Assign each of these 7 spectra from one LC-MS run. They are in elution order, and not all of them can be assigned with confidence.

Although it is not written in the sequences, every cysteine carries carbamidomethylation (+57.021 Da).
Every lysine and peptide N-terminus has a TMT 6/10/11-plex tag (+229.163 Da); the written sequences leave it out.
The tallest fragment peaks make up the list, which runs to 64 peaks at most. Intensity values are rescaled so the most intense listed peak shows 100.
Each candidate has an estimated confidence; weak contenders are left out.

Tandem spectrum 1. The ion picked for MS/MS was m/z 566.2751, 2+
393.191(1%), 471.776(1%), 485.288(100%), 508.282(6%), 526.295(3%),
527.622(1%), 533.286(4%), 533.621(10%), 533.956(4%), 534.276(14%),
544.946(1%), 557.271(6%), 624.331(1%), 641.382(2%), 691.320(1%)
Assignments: 393.191 (y3), 691.320 (y6-H3PO4), 641.382 (b4-H3PO4), 534.276 (precursor-CH4SO++), 557.271 (precursor-H2O++)
Peptide matches: {"LTQS[Phospho]AM[Oxidation]R": 0.65, "LT[Phospho]QSAM[Oxidation]R": 0.20}
The fragments leave the site open.
Taxon: Plasmodium falciparum

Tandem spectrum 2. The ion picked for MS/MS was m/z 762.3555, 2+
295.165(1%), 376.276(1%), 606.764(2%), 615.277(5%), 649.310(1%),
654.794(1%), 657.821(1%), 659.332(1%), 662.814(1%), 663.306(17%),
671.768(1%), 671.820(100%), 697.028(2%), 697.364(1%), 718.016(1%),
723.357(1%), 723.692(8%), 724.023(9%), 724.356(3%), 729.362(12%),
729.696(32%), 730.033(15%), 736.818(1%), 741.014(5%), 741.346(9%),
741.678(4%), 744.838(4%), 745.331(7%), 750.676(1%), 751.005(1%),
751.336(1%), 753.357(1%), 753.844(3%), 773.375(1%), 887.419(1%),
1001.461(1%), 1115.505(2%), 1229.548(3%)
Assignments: 295.165 (y2), 751.336 (y6), 659.332 (b4), 773.375 (b5), 887.419 (b6), 1001.461 (b7), 1115.505 (b8), 1229.548 (b9), 753.357 (precursor-H2O++), 753.844 (precursor-NH3++)
Peptide matches: {"NNSNNNNNNIY": 0.90}
Precursor mass error: +0.1 ppm

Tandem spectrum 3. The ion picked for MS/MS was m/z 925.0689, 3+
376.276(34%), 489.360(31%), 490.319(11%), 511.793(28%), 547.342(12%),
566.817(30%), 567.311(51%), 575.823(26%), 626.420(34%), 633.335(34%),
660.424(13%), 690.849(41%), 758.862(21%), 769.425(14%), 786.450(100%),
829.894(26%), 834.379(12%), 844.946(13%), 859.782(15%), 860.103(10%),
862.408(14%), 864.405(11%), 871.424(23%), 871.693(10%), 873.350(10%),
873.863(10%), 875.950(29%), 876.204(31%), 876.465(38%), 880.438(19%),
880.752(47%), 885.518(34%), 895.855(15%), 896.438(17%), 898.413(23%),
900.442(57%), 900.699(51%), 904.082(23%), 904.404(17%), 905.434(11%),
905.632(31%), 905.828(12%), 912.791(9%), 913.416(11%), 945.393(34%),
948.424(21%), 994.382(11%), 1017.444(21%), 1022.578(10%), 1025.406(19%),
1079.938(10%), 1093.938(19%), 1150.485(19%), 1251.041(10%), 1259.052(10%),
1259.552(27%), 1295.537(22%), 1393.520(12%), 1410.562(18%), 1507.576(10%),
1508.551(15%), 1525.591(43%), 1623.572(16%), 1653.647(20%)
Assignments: 376.276 (y1), 489.360 (y2), 626.420 (y3), 786.450 (y4), 885.518 (y5), 1022.578 (y6), 511.793 (y6++), 575.823 (y7++), 633.335 (y8++), 690.849 (y9++), 829.894 (y11++), 834.379 (b5), 948.424 (b6), 1393.520 (b9), 1508.551 (b10), 1623.572 (b11), 994.382 (b14++), 769.425 (y4-NH3), 567.311 (y7-NH3++), 864.405 (y12-H3PO4++), 1017.444 (b7-H3PO4), 1295.537 (b9-H3PO4), 1410.562 (b10-H3PO4), 1525.591 (b11-H3PO4), 1653.647 (b12-H3PO4), 895.855 (b13-H3PO4++), 945.393 (b14-H3PO4++), 1025.406 (b15-H3PO4++), 1093.938 (b16-H3PO4++), 1150.485 (b17-H3PO4++)
Peptide matches: {"ACQNMNS[Phospho]YDDDQHVCHLK": 0.99}
Precursor mass error: -0.4 ppm
Taxon: Plasmodium falciparum

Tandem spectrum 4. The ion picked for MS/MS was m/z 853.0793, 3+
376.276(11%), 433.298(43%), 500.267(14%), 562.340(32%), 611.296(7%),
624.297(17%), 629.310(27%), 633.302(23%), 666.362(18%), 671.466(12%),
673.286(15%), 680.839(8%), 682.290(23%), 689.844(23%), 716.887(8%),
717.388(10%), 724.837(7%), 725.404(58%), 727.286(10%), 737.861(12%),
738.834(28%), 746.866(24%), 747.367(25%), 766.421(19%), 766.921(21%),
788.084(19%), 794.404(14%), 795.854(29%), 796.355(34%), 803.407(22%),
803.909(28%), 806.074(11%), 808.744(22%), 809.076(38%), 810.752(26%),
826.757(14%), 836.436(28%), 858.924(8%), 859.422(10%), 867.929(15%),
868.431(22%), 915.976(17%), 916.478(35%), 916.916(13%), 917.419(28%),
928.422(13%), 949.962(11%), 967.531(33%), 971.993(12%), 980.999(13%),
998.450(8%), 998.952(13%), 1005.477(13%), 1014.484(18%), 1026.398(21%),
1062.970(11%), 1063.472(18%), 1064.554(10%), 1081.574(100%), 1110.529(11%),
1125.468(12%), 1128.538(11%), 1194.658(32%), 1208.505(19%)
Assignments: 376.276 (y1), 433.298 (y2), 562.340 (y3), 725.404 (y4), 967.531 (y6), 1081.574 (y7), 1194.658 (y8), 666.362 (y9++), 716.887 (y10++), 766.421 (y11++), 915.976 (y14++), 727.286 (b4), 1026.398 (b7), 1125.468 (b8), 682.290 (b10++), 738.834 (b11++), 795.854 (b12++), 916.916 (b14++), 998.450 (b15++), 1062.970 (b16++), 836.436 (y5-H2O), 1064.554 (y7-NH3), 971.993 (y15-NH3++), 500.267 (b3-H3PO4), 629.310 (b4-H3PO4), 928.422 (b7-H3PO4), 1128.538 (b9-H3PO4), 1208.505 (b9-H2O), 633.302 (b10-H3PO4++), 673.286 (b10-H2O++), 689.844 (b11-H3PO4++), 746.866 (b12-H3PO4++), 803.407 (b13-H3PO4++), 867.929 (b14-H3PO4++), 717.388 (y10++ M+1), 747.367 (b12-H3PO4++ M+1), 766.921 (y11++ M+1), 796.355 (b12++ M+1), 803.909 (b13-H3PO4++ M+1), 868.431 (b14-H3PO4++ M+1), 916.478 (y14++ M+1), 998.952 (b15++ M+1), 1063.472 (b16++ M+1)
Peptide matches: {"NSS[Phospho]EPSDVTHINIEYEGK": 0.55, "NS[Phospho]SEPSDVTHINIEYEGK": 0.40}
The fragments leave the site open.
Taxon: Plasmodium falciparum

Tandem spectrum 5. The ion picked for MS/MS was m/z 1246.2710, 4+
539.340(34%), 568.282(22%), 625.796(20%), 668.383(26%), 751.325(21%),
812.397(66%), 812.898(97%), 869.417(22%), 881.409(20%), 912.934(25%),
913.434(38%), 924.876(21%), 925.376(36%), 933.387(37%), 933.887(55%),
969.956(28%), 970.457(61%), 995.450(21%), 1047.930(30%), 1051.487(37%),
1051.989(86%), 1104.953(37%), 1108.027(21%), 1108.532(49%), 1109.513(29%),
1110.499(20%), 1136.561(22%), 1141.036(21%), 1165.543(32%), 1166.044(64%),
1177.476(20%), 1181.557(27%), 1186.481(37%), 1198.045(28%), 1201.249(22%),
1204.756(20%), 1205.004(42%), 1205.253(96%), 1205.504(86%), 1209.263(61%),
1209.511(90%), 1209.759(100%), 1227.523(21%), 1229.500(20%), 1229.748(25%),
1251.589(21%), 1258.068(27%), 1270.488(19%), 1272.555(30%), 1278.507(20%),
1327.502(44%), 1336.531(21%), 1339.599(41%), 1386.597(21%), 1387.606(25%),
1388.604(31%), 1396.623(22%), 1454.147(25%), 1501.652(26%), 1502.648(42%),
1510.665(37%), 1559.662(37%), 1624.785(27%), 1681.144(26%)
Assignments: 539.340 (y2), 668.383 (y3), 568.282 (y7++), 625.796 (y8++), 812.397 (y11++), 869.417 (y12++), 912.934 (y13++), 969.956 (y14++), 1051.487 (y15++), 1108.027 (y16++), 1165.543 (y17++), 881.409 (b6), 995.450 (b7), 1272.555 (b9), 1386.597 (b10), 933.387 (b14++), 924.876 (b14-NH3++), 1177.476 (b18-NH3++), 812.898 (y11++ M+1), 913.434 (y13++ M+1), 925.376 (b14-NH3++ M+1), 933.887 (b14++ M+1), 970.457 (y14++ M+1), 1051.989 (y15++ M+1), 1108.532 (y16++ M+1), 1166.044 (y17++ M+1), 1387.606 (b10 M+1), 1388.604 (b10 M+2)
Peptide matches: {"GDHNNNNNYNNSYDNNNYS[Phospho]DDIYNSNPYLDDTNHEYK": 0.75, "GDHNNNNNYNNS[Phospho]YDNNNYSDDIYNSNPYLDDTNHEYK": 0.10, "another sequence or form": 0.15}
The fragments leave the site open.
Taxon: Plasmodium falciparum

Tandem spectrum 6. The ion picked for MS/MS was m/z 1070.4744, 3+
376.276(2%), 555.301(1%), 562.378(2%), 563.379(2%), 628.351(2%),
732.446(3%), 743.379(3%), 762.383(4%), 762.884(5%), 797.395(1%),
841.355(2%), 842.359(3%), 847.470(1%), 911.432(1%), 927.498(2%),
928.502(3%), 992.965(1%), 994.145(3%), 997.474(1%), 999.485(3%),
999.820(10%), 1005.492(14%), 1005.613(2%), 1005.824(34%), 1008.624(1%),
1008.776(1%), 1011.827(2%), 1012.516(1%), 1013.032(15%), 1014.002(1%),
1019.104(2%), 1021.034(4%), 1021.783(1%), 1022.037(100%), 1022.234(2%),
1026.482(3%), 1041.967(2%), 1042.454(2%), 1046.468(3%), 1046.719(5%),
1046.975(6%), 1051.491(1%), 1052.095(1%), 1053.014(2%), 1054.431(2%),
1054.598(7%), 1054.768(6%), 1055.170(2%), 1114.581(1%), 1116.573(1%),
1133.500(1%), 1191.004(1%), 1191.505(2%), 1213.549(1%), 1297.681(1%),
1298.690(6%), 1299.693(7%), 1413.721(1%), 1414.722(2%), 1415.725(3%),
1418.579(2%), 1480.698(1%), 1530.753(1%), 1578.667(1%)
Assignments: 376.276 (y1), 732.446 (y4), 847.470 (y5), 762.383 (b8++), 762.884 (b8++ M+1)
Peptide matches: {"DKYENNWDS[Phospho]NNYNS[Phospho]DNEIK": 0.50, "DKYENNWDSNNY[Phospho]NS[Phospho]DNEIK": 0.05, "another sequence or form": 0.45}
The fragments leave the site open.

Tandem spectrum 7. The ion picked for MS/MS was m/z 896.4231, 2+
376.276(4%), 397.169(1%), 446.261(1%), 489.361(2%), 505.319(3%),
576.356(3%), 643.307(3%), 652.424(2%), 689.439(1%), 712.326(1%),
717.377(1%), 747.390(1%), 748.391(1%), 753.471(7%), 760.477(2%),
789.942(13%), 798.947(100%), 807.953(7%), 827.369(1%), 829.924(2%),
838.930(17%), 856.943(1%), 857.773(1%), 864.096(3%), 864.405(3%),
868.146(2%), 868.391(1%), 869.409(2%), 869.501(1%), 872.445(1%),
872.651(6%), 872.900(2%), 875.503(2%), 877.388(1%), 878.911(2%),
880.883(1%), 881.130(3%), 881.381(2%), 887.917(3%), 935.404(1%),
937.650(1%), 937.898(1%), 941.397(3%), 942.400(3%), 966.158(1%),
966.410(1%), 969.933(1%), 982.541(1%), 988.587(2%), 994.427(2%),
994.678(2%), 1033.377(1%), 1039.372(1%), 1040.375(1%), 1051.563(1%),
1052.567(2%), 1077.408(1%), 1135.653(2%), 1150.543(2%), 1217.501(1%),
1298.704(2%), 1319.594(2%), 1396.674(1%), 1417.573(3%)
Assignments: 376.276 (y1), 753.471 (y4), 643.307 (b3), 1039.372 (b6), 1051.563 (y7-H3PO4), 941.397 (b6-H3PO4), 887.917 (precursor-NH3++), 942.400 (b6-H3PO4 M+1), 1040.375 (b6 M+1)
Peptide matches: {"HEM[Oxidation]NS[Phospho]DYITK": 0.85, "another sequence or form": 0.15}
Precursor mass error: +0.0 ppm
Taxon: Plasmodium falciparum

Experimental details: The sample derives from Plasmodium falciparum 3D7. The study examines the role of the calcium-dependent phosphatase PP7 in asexual blood-stage Plasmodium falciparum using a rapamycin-inducible DiCre gene disruption line. Schizonts from vehicle (DMSO) and rapamycin-treated PP7-HA:loxP parasites (five replicates each) were pooled into one TMT10plex set for phosphoproteomics, so each run mixes both conditions. Digestion protease: trypsin. Tandem mass spectra were obtained on Orbitrap Eclipse by means of CID fragmentation.